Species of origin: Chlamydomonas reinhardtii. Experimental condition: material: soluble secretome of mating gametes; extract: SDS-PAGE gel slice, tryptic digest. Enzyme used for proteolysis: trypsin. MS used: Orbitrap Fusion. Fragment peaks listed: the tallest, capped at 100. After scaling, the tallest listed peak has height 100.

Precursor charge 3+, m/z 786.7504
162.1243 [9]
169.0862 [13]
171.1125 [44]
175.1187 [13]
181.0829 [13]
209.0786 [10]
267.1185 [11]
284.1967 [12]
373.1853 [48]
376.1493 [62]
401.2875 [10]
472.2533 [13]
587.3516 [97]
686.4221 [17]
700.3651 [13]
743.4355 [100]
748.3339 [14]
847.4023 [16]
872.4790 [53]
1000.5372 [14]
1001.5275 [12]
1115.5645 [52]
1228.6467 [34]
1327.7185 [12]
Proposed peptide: GILPYDPFQVLDQEGVGELIR
Estimated probability: 0.99
PTMs: none | Formula: C108H168N26O33 | Calculated monoisotopic mass: 2357.2267 Da | Error: +1.1 ppm | Bonds covered: 12 of 20 | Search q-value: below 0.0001 | Protein: pyruvate, phosphate dikinase (CHLRE_17g734548v5, A0A2K3CR97) | Residues: 878-898 | Taxon: Chlamydomonas reinhardtii | Stretches of unproven order: G1-I2, P4-Q9, G17-E18
Peak labels:
743.4355	y7
587.3516	y5
376.1493	int(PYD)
872.4790	y8
1115.5645	y10
373.1853	int(PFQ)
171.1125	b2
1228.6467	y11
686.4221	y6
748.3339	int(PYDPFQ)
1000.5372	y9
175.1187	y1
472.2533	int(PFQV)
700.3651	int(PFQVLD)
284.1967	b3
1327.7185	y12
401.2875	y3